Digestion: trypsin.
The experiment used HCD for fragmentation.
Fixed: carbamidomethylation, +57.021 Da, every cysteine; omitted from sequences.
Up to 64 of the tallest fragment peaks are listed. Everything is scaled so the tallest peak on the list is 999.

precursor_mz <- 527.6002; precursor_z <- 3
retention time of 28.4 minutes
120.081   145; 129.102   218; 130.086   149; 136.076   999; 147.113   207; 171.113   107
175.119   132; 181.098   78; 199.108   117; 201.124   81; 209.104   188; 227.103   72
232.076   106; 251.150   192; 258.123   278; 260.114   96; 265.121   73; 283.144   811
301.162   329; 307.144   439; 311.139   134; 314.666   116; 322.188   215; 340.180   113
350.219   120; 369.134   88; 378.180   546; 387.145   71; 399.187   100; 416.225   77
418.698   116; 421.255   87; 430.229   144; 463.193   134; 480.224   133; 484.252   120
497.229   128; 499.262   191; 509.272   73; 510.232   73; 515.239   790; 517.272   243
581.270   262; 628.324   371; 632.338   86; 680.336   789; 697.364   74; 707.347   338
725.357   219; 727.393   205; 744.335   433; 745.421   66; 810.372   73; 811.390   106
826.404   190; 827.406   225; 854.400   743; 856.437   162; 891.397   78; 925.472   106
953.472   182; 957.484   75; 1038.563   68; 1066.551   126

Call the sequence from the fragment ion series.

With m/z 527.6002 and charge 3+, the precursor has a neutral mass of 1579.779 Da.

y series | from C-terminus | start H2O + H+ (19.018):
y1 147.113: +128.095 = K
y2 307.144: +160.031 = C(+57.02)
y3 378.180: +71.036 = A
y4 515.239: +137.059 = H
y5 628.324: +113.085 = L/I
y6 727.393: +99.069 = V
y7 856.437: +129.044 = E
y8 957.484: +101.047 = T
Whole peptide (MH+) minus the last y ion: 623.30 = an open gap

b series, N-terminal residue first, counted from a proton (1.007):
b? 301.162: +300.155 = an open gap
b? 725.357: +424.195 = an open gap
b? 854.400: +129.043 = E
b? 953.472: +99.072 = V
b? 1066.551: +113.079 = L/I

Given the precursor mass, the b ion at 301.162 and the y ion at 957.484 break bonds that are 323.15 apart: maybe H + W; order not shown

Putting the steps together: <gap 300.155><gap 323.15>TEVLHACK. This is not a full sequence. Any L could be I.

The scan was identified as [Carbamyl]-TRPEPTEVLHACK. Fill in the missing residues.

300.155: [Carbamyl]-TR, 300.155 by calculation
323.15: PEP, 323.148 by calculation
Calculated mass 1579.778 Da; observed 1579.779 Da.

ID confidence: 99%
Assignments: y1-H2O (129.102) | y1-NH3 (130.086) | y1 (147.113) | internal PT-CO (171.113) | internal PT-H2O (181.098) | internal PT (199.108) | internal HA (209.104) | internal PE (227.103) | internal AC (232.076) | internal LH (251.150) | y4^2+ (258.123) | b2 (301.162) | y2 (307.144) | y5^2+ (314.666) | internal LHA (322.188) | internal VLH (350.219) | internal HAC (369.134) | y3 (378.180) | b7-H2O^2+ (418.698) | internal VLHA (421.255) | y4-H2O (497.229) | b4-NH3 (510.232) | y4 (515.239) | y5 (628.324) | a6 (697.364) | b6-H2O (707.347) | b6 (725.357) | y6 (727.393) | a7 (826.404) | b7 (854.400) | y7 (856.437) | a8 (925.472) | b8 (953.472) | y8 (957.484) | a9 (1038.563) | b9 (1066.551)